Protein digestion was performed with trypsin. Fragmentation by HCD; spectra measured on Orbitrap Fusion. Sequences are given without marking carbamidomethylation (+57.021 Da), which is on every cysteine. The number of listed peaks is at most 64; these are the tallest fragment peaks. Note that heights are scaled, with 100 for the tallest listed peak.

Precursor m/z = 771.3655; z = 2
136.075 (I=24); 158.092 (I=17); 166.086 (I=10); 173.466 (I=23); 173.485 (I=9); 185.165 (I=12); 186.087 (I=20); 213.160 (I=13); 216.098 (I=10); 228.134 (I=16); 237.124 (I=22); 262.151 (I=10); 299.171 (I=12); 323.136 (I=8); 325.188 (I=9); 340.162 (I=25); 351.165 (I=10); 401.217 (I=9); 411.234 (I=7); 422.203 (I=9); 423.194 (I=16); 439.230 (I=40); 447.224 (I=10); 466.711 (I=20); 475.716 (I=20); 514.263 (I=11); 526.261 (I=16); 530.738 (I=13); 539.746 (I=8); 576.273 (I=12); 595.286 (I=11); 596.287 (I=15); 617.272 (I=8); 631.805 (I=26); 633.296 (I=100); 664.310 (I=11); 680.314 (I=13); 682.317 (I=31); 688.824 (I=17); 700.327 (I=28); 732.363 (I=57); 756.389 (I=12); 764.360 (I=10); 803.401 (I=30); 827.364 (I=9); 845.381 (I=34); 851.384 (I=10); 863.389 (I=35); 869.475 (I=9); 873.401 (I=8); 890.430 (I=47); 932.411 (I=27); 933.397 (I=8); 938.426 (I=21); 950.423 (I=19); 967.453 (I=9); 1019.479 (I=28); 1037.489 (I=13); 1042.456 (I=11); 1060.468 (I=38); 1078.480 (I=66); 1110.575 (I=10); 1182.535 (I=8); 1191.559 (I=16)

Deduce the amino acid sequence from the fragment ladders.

The precursor is at m/z 771.3655, its charge is 2+, and its neutral mass is 1540.716 Da.

y series, read from the C-terminus, beginning at water plus a proton (19.018):
y1 166.086: +147.068 = F
y2 237.124: +71.038 = A
y3 351.165: +114.041 = N
Subtract the last y ion from the whole peptide (MH+): 1190.56 = a stretch that the mass alone does not identify

b ions read from the N-terminal end; the starting point is a proton (1.007):
b 340.162: +339.155 = a stretch that the mass alone does not identify
b 439.230: +99.068 = V
b 526.261: +87.031 = S
b 700.327: +174.066 = possibly S + S
b 863.389: +163.062 = Y
b 950.423: +87.034 = S
b 1078.480: +128.057 = Q
b 1191.559: +113.079 = L/I
Final b -> MH+ less water: 332.15 = a stretch that the mass alone does not identify

That gives <339.155>VS<174.066>YSQLNAF; these steps do not settle the rest. Any L could be I.

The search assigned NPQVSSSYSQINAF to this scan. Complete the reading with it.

NPQ accounts for the 339.155 gap (calc. 339.154).
SS accounts for the 174.066 gap (calc. 174.064).
Total: 1540.716 Da calculated, 1540.716 Da from the precursor.

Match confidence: near certain
Annotation: 136.075 is imm(Y); 166.086 is y1; 237.124 is y2; 299.171 is internal INA; 323.136 is b3-NH3; 325.188 is internal PQV; 340.162 is b3; 351.165 is y3; 411.234 is a4; 422.203 is b4-NH3; 439.230 is b4; 447.224 is y4-NH3; 526.261 is b5; 595.286 is b6-H2O; 682.317 is b7-H2O; 700.327 is b7; 845.381 is b8-H2O; 863.389 is b8; 932.411 is b9-H2O; 933.397 is b9-NH3; 950.423 is b9; 1060.468 is b10-H2O; 1078.480 is b10; 1191.559 is b11